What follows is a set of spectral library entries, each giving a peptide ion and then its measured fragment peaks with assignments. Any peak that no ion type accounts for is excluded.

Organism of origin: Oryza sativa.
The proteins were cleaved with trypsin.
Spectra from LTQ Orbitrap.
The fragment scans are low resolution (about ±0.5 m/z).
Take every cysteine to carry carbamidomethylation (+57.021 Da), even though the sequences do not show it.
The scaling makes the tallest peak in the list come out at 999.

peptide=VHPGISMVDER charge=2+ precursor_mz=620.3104
209.13	15	a2
220.07	72	b2-NH3
237.18	320	b2
304.18	113	y2
502.34	103	y9^2
504.33	15	b5
570.95	38	y10^2
611.42	30	prec-H2O^2
736.41	30	y6
906.64	22	y8
936.41	154	b9
937.40	39	b9+i
1003.49	999	y9
1004.51	297	y9+i
Probability correct: 0.99

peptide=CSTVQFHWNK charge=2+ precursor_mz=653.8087
248.10	91	b2
349.20	131	b3
447.19	474	y3
448.13	115	b4
530.61	228	y8^2
558.13	56	b5-H2O
576.28	73	b5
584.23	399	y4
585.40	84	y4+i
644.85	999	prec-H2O^2
705.16	65	b6-H2O
713.33	85	y5-H2O
731.34	471	y5
732.35	158	y5+i
842.35	330	y6-NH3 or b7-H2O
859.40	650	y6
860.36	700	b7
861.31	157	b7+i
958.37	266	y7
959.38	131	y7+i
1046.25	321	b8
1047.35	188	b8+i
1059.43	272	y8
1060.51	104	y8+i
1143.44	106	b9-NH3
1160.40	241	b9
1161.44	189	b9+i
Probability correct: 0.99